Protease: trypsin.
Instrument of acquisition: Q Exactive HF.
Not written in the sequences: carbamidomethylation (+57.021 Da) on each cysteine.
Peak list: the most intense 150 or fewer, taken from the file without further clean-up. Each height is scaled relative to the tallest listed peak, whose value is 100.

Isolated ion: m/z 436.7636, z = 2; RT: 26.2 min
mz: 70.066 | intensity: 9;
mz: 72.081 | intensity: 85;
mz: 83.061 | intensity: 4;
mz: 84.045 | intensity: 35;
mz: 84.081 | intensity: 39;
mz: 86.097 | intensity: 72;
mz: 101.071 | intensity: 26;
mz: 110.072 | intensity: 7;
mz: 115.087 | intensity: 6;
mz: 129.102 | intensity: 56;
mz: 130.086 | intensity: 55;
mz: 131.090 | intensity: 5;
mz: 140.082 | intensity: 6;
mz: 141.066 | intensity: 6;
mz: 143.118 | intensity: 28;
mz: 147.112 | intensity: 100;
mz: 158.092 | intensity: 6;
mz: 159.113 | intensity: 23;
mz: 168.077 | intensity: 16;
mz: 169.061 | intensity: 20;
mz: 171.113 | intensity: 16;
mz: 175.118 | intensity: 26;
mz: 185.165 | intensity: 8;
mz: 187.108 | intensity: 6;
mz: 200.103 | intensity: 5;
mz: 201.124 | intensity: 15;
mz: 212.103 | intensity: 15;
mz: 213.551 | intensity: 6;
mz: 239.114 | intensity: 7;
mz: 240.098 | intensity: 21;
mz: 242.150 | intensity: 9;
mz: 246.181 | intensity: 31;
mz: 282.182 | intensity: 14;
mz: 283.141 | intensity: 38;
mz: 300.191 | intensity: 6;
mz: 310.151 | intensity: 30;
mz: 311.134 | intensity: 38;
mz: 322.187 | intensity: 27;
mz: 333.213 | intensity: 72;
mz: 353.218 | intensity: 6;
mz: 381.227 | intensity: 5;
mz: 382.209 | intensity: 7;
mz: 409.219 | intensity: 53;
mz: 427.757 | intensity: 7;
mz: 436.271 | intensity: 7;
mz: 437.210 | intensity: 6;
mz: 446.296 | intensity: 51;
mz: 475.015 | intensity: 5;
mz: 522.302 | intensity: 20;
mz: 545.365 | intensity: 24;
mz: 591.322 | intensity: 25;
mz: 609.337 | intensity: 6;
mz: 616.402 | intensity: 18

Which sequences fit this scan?
QGAAVISVK, firm, 99%

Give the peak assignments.
immonium V (72.081); immonium Q-NH3 (84.045); immonium K-NH3 (84.081); immonium L/I (86.097); a(1) (101.071); y(1)-H2O (129.102); y(1)-NH3 (130.086); y(1)-NH3 isotope (131.090); int. AV-CO (143.118); y(1) (147.112); a(2) (158.092); int. SV-CO (159.113); b(2)-H2O (168.077); b(2)-NH3 (169.061); int. AV (171.113); int. SV (187.108); int. GAA (200.103); int. IS (201.124); b(3)-H2O (239.114); b(3)-NH3 (240.098); int. AAV (242.150); y(2) (246.181); y(6)-NH3(2+) (300.191); b(4)-H2O (310.151); b(4)-NH3 (311.134); y(3) (333.213); b(5)-H2O (409.219); prec-H2O(2+) (427.757); y(4) (446.296); b(6)-H2O (522.302); y(5) (545.365); b(7)-H2O (609.337); y(6) (616.402)